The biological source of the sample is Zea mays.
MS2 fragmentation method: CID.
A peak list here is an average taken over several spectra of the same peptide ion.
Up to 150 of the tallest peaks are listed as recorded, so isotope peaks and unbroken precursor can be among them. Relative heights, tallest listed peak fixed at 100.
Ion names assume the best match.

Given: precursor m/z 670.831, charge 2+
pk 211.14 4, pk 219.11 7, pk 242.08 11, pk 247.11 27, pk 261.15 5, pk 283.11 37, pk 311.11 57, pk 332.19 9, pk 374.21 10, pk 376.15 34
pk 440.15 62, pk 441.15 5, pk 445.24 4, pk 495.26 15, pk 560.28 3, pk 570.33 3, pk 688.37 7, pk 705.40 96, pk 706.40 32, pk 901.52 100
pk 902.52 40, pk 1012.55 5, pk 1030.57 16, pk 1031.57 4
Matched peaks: 261.15 y2 +NK, 332.19 y3 +A, 495.26 y4 +Y, 705.40 y6 +PL, 901.52 y8 +PV, 1030.57 y9 +E, 311.11 b2 +M(+15.99)Y, 440.15 b3 +E, 688.37 y6-NH3, 1012.55 y9-H2O, 247.11 b2-CH4SO, 376.15 b3-CH4SO, 283.11 a2, 211.14 int. PL, 374.21 int. PLY, 445.24 int. PLYA, 570.33 int. PVPLY, 441.15 b3 iso1, 706.40 y6 iso1, 902.52 y8 iso1, 1031.57 y9 iso1
Sequence: M(+15.99)YEPVPLYANK (prob. 0.99)
Mods: oxidation on M1 | Formula: C62H93N13O18S | Calculated monoisotopic mass: 1339.6482 Da | Backbone bonds with an ion: 6 of 10